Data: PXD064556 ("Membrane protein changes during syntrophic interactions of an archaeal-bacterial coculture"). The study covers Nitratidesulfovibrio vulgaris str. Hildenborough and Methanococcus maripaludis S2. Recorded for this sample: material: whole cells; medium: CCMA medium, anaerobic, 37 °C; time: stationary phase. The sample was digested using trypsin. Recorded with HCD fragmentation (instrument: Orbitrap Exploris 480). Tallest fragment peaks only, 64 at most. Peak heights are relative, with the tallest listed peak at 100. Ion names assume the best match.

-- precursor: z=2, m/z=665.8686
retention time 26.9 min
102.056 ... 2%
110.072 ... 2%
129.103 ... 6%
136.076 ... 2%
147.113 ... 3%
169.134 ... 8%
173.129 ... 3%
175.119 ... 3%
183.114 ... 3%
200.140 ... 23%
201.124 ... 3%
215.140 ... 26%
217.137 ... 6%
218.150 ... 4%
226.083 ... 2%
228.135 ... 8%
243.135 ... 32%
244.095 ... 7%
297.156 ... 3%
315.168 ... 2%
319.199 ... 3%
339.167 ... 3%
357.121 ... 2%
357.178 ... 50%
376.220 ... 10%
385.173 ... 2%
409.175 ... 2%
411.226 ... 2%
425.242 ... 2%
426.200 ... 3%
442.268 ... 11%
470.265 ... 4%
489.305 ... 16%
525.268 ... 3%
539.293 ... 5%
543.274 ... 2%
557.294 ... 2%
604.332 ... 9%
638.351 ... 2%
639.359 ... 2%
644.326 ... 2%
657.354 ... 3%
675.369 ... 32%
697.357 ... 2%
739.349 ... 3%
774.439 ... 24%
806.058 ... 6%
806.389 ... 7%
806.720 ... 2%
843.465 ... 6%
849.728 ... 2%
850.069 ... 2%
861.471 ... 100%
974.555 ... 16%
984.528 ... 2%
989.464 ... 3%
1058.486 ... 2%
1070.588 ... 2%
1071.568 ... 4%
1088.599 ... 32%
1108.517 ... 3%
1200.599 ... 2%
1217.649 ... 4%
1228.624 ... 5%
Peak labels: 147.113 y1, 218.150 y2, 319.199 y3, 376.220 y4, 489.305 y5, 604.332 y6, 675.369 y7, 774.439 y8, 861.471 y9, 974.555 y10, 1088.599 y11, 1217.649 y12, 243.135 b2, 357.178 b3, 470.265 b4, 557.294 b5, 129.103 y1-18, 200.140 y2-18, 201.124 y2-17, 843.465 y9-18, 1070.588 y11-18, 1071.568 y11-17, 339.167 b3-18, 638.351 b6-18, 215.140 a2, 442.268 a4, 657.354 p-17(2+), 226.083 internal EN-18, 228.135 internal NI, 244.095 internal EN, 297.156 internal NIS-18, 315.168 internal NIS, 102.056 E immonium
Peptide call: LENISVADLGTAK - firm, 99%
Mods: none
Molecular formula: C57H99N15O21
Monoisotopic mass: 1329.7140 Da
Precursor error: +6.5 ppm
Explained intensity: 83%
Bonds covered: 12 of 12
From protein: Chaperonin GroEL (groEL, Q72AL6)
Residues: 309-321
Stretches of unproven order: none